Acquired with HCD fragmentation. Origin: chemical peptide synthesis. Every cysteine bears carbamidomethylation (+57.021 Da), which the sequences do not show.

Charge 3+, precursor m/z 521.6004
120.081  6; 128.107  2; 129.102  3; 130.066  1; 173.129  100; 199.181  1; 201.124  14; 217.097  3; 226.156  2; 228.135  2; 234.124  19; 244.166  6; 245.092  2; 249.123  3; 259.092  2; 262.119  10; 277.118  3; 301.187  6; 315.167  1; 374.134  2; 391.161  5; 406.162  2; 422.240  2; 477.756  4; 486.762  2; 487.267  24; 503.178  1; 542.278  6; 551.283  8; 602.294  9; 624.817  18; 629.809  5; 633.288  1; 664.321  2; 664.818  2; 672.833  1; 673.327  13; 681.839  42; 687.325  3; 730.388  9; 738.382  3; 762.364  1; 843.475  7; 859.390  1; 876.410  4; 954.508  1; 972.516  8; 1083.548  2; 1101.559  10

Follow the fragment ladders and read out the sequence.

The precursor has m/z 521.6004 and charge 3+, which gives a neutral mass of 1561.779 Da.

y series, C-terminal end first, starting from the mass of water plus a proton (19.018):
y2 244.166: +225.148 = a gap that may be K + P (this step gives no order)
y3 301.187: +57.021 = G
y4 487.267: +186.080 = W
y5 602.294: +115.027 = D
y6 730.388: +128.094 = K
y7 843.475: +113.087 = L/I
y8 972.516: +129.041 = E
y9 1101.559: +129.043 = E
Difference between MH+ and the last y ion: 461.23 = a stretch that the mass alone does not identify

b series from the N-terminal end, starting value H+ (1.007):
b2 201.124: +200.117 = a gap that may be L/I + S, or T + V (this step gives no order)
b3 315.167: +114.043 = N

Given the precursor mass, the b ion at 315.167 and the y ion at 1101.559 break bonds that are 147.07 apart: F

Combined: {200.117}NFEELKDWG{225.148}. These steps give only the mass of each gap. Mass does not tell L from I, so L stands for either.

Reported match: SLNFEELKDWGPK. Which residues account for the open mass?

SL weighs 200.116, for the gap of 200.117.
PK weighs 225.148, for the gap of 225.148.
Total: 1561.778 Da calculated, 1561.779 Da from the precursor.

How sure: 99%
Fragment annotation: 120.081 imm(F); 129.102 y1-H2O; 173.129 a2; 201.124 b2; 226.156 y2-H2O; 228.135 int LN; 234.124 int NF-CO; 244.166 y2; 249.123 int FE-CO; 259.092 int EE; 262.119 int NF; 277.118 int FE; 301.187 y3; 315.167 b3; 391.161 int NFE; 406.162 int FEE; 422.240 y7²⁺; 477.756 y8-H2O²⁺; 486.762 y8²⁺; 487.267 y4; 542.278 y9-H2O²⁺; 551.283 y9²⁺; 602.294 y5; 624.817 y10²⁺; 672.833 y11-H2O²⁺; 673.327 y11-NH3²⁺; 681.839 y11²⁺; 730.388 y6; 738.382 y12²⁺; 843.475 y7; 954.508 y8-H2O; 972.516 y8; 1083.548 y9-H2O; 1101.559 y9